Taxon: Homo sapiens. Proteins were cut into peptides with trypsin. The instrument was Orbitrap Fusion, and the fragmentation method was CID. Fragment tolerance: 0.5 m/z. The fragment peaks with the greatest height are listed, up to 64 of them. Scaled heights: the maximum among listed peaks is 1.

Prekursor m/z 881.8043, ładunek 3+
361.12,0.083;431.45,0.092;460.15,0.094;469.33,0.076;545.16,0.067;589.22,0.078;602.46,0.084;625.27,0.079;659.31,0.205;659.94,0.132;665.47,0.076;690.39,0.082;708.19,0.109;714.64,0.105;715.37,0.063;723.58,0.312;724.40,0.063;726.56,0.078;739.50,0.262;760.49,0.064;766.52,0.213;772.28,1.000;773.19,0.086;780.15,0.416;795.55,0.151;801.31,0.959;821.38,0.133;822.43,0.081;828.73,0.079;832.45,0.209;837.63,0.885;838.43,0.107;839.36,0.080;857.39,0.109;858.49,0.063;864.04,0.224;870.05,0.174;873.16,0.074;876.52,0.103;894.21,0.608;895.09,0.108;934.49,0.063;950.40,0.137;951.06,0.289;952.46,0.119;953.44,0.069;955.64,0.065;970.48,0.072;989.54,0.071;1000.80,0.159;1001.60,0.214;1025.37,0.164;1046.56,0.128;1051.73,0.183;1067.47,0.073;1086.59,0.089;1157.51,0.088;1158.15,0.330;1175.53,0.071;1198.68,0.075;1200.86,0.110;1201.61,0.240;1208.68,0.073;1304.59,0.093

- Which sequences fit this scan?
  EISPDTTLLDLQNNDISELRK[+229.1629], 99%

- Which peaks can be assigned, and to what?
  431.45: y5++
602.46: y8++
625.27: b6-H2O+
659.31: y9++
723.58: y10++
772.28: y18+++
780.15: y11++
801.31: y19+++
837.63: y12++
857.39: b8+
858.49: b8+ M+1
894.21: y13++
950.40: y14++
952.46: b9-H2O+
953.44: b9-H2O+ M+1
970.48: b9+
1051.73: y16++
1067.47: b10-H2O+
1157.51: y18++
1198.68: b11+
1201.61: y19++

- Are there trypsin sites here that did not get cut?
  The missed-cleavage count is 1, with no cut after R20.

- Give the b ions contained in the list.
  b8, b9 and b11.

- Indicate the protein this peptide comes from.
  Biglycan (BGN, P21810), residues 87 to 107.

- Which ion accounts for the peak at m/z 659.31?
  The signal at m/z 659.31 corresponds to y9++, namely the last 9 residues (NNDISELRK), charge 2+.